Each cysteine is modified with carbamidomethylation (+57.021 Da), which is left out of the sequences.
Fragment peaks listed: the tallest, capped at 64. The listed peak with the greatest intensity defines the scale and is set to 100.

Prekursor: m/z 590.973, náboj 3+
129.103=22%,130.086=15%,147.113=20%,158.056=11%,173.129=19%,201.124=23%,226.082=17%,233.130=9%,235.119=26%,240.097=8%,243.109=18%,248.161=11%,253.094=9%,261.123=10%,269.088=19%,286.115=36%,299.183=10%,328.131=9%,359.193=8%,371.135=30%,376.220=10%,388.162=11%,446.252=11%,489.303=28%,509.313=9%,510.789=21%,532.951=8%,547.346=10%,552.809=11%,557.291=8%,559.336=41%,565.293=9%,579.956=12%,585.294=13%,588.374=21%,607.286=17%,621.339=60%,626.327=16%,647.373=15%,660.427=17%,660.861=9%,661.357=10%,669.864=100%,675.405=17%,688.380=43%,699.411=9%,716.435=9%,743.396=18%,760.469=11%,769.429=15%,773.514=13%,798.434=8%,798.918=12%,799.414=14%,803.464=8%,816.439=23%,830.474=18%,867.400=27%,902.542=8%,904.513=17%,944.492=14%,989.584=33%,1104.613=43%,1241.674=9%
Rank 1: (carb)-NQFPHDSEIIRLMK 99%
Molecular formula: C77H123N23O23S; Cleavages seen: 11 of 13; Protein match: Zinc fingers and homeoboxes protein 1 (ZHX1, Q9UKY1); Position in protein: 486-499; Taxon: Homo sapiens
Identified fragments: 129.10 is y1-18, 130.09 is y1-17, 147.11 is y1, 158.06 is b1, 235.12 is PH internal, 253.09 is HD internal, 261.12 is y2-17, 269.09 is b2-17, 286.12 is b2, 547.35 is y4, 552.81 is y9^2, 585.29 is p-17^3, 621.34 is y10^2, 660.43 is y5, 660.86 is y11-18^2, 661.36 is y11-17^2, 669.86 is y11^2, 743.40 is y12^2, 773.51 is y6, 798.43 is y13-18^2, 798.92 is y13-17^2, 799.41 is y13-17^2+i, 902.54 is y7, 989.58 is y8, 1104.61 is y9, 1241.67 is y10

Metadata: The sample derives from Homo sapiens. Sample details: strain: U2OS; treatment: untreated; time: 0 h; extract: His10-SUMO-2 conjugate purification (denaturing). Cleaved with trypsin. The technique used to fragment the peptides was HCD.